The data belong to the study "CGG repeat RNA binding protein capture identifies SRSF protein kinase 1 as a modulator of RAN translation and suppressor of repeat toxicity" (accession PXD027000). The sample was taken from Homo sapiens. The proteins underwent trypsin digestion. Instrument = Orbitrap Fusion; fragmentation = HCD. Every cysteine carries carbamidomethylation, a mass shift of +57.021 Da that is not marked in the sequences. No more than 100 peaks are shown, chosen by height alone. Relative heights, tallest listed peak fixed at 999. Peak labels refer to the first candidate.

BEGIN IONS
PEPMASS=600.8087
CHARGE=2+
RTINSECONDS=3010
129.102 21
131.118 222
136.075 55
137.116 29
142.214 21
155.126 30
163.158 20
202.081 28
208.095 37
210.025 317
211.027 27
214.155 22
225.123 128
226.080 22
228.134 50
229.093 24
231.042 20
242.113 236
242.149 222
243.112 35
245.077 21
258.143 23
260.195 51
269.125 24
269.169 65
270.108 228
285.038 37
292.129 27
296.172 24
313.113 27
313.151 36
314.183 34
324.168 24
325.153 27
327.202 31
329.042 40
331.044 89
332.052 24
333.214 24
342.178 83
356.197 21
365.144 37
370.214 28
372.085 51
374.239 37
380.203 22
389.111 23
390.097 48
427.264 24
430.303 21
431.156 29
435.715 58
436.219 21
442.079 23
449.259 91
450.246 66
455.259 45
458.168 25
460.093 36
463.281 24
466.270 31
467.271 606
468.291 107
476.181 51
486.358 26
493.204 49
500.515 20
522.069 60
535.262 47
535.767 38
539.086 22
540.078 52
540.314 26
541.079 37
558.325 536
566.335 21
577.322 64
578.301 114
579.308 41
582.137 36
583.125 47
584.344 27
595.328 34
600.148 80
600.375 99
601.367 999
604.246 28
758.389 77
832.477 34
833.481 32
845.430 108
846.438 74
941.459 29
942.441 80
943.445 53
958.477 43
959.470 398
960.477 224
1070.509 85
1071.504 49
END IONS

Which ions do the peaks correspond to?
y1 (155.126) | y2 (269.169) | y3 (370.214) | y4 (467.271) | y5 (595.328) | y6 (758.389) | y7 (845.430) | y8 (959.470) | b2 (242.149) | b3 (356.197) | y1-H2O (137.116) | y4-H2O (449.259) | y4-NH3 (450.246) | y5-H2O (577.322) | y5-NH3 (578.301) | y8-H2O (941.459) | y8-NH3 (942.441) | y9-NH3 (1070.509) | y9-H2O^2+ (535.262) | b2-NH3 (225.123) | a2 (214.155) | int PTN (313.151) | int NSY (365.144) | int QNSY (493.204) | Imm-Y (136.075) | y9-H2O^2+ iso1 (535.767) | y5-NH3 iso1 (579.308) | y7 iso1 (846.438) | y8-NH3 iso1 (943.445) | y8 iso1 (960.477) | y9-NH3 iso1 (1071.504)

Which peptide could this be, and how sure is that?
LQNSYQPTNK(+8) [confident]

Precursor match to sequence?
That is an error of +0.2 ppm, since the calculated m/z is 600.8086.